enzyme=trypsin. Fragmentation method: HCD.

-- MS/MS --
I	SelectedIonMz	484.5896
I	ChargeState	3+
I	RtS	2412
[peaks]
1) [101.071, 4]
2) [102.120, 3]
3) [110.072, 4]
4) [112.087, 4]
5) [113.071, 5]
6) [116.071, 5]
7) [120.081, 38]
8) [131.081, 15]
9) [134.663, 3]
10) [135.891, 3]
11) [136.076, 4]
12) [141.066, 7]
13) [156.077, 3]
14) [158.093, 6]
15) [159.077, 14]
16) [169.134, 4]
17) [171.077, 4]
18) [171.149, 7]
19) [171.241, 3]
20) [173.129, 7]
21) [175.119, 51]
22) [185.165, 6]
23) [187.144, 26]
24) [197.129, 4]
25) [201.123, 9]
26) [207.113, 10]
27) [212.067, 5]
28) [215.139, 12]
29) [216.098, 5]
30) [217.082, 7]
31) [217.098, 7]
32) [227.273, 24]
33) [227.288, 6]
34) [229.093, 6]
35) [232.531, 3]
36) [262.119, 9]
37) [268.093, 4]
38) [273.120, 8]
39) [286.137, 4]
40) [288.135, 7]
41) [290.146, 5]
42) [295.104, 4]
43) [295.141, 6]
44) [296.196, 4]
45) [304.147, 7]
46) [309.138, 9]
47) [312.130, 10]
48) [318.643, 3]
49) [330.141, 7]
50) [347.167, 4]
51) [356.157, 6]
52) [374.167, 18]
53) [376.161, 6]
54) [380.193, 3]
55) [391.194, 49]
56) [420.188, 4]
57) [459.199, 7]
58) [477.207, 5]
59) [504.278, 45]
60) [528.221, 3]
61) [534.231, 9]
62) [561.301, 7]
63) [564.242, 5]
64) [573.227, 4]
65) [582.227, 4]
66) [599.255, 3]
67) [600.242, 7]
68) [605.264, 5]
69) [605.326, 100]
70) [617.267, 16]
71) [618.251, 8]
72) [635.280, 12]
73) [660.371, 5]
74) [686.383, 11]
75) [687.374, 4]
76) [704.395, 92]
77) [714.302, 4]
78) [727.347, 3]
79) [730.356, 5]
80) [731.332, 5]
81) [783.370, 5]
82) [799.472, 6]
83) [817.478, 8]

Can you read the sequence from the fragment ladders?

With m/z 484.5896 and charge 3+, the precursor has a neutral mass of 1450.747 Da.

y series (read from the C-terminus; start 19.018, water plus a proton):
y1 175.119: +156.101 = R
y2 290.146: +115.027 = D
y3 391.194: +101.048 = T
y4 504.278: +113.084 = L/I
y5 605.326: +101.048 = T
y6 704.395: +99.069 = V
y7 817.478: +113.083 = L/I
Last y ion to MH+: 634.28 = an unread stretch

For the b series, read from the N-terminus and start from a proton (1.007):
b2 159.077: +158.070 = a gap (could be A + S, or G + T, in either order)
b4 420.188: +261.111 = a gap (could be F + N, in either order)
b5 534.231: +114.043 = N
b6 635.280: +101.049 = T

From these steps alone: [158.070][261.111]NTLVTLTDR. Leu and Ile weigh the same, so both are written L.

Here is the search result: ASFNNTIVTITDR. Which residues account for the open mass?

158.070 Da is AS, whose residues add up to 158.069.
261.111 Da is FN, whose residues add up to 261.111.
Whole peptide: calculated 1450.742 Da, measured 1450.747.

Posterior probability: 99%
What each peak is:
  112.087 imm R-NH3
  120.081 imm F
  131.081 a2
  141.066 b2-H2O
  158.093 y1-NH3
  159.077 b2
  173.129 int VT-CO
  175.119 y1
  187.144 int TI-CO
  197.129 int TI-H2O
  201.123 int VT
  215.139 int TI
  216.098 int NT
  217.082 int TD
  229.093 int NN
  262.119 int FN
  273.120 y2-NH3
  288.135 b3-H2O
  290.146 y2
  312.130 int NNT-H2O
  330.141 int NNT
  374.167 y3-NH3
  376.161 int FNN
  391.194 y3
  420.188 b4
  477.207 int FNNT
  504.278 y4
  534.231 b5
  605.326 y5
  617.267 b6-H2O
  618.251 b6-NH3
  635.280 b6
  686.383 y6-H2O
  687.374 y6-NH3
  704.395 y6
  730.356 b7-H2O
  731.332 b7-NH3
  799.472 y7-H2O
  817.478 y7